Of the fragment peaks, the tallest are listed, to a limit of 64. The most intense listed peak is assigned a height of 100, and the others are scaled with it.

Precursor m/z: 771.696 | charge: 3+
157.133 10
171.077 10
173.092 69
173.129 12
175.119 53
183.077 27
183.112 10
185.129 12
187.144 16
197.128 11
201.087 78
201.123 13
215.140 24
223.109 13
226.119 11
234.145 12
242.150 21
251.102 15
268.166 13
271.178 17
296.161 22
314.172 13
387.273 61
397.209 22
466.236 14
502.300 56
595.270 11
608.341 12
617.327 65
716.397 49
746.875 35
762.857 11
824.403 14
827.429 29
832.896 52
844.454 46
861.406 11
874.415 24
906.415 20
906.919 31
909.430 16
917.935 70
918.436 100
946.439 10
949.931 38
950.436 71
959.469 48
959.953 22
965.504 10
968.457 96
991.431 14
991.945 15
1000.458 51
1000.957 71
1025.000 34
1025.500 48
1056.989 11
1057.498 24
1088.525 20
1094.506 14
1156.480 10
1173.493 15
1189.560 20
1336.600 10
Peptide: EALTSM[+15.9949]GDRFTEDQVDDVLR, probability 99%
PTMs: oxidation on M6; Share of listed intensity explained: 73%; Bonds covered: 13 of 19; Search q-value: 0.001; Observed mass: 2312.066 Da; Stretches of unproven order: E1-A2, G7-D8, R9-T11, E12-D13, V18-L19
Identified fragments:
157.133 10 int AL-CO
171.077 10 ?
173.092 69 a2
173.129 12 ?
175.119 53 y1
183.077 27 b2-H2O
183.112 10 ?
185.129 12 int AL
187.144 16 int LT-CO
197.128 11 int LT-H2O
201.087 78 b2
201.123 13 ?
215.140 24 int LT
223.109 13 ?
226.119 11 ?
234.145 12 ?
242.150 21 ?
251.102 15 ?
268.166 13 ?
271.178 17 y2-NH3
296.161 22 b3-H2O
314.172 13 b3
387.273 61 y3
397.209 22 b4-H2O
466.236 14 ?
502.300 56 y4
595.270 11 ?
608.341 12 ?
617.327 65 y5
716.397 49 y6
746.875 35 y12++
762.857 11 ?
824.403 14 ?
827.429 29 y7-NH3
832.896 52 y14++
844.454 46 y7
861.406 11 ?
874.415 24 y15-CH4SO++
906.415 20 y15++
906.919 31 y15++ 13C
909.430 16 ?
917.935 70 y16-CH4SO++
918.436 100 y16-CH4SO++ 13C
946.439 10 ?
949.931 38 y16++
950.436 71 y16++ 13C
959.469 48 ?
959.953 22 ?
965.504 10 ?
968.457 96 y17-CH4SO++
991.431 14 ?
991.945 15 y17-NH3++
1000.458 51 y17++
1000.957 71 y17++ 13C
1025.000 34 ?
1025.500 48 ?
1056.989 11 ?
1057.498 24 ?
1088.525 20 y9
1094.506 14 ?
1156.480 10 ?
1173.493 15 ?
1189.560 20 ?
1336.600 10 ?

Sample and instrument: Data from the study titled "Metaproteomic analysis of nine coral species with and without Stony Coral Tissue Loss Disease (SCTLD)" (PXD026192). The sample: organism: Pseudodiploria clivosa; material: coral nubbin (tissue with skeleton). The sample was digested using trypsin. The instrument used was Orbitrap Fusion Lumos.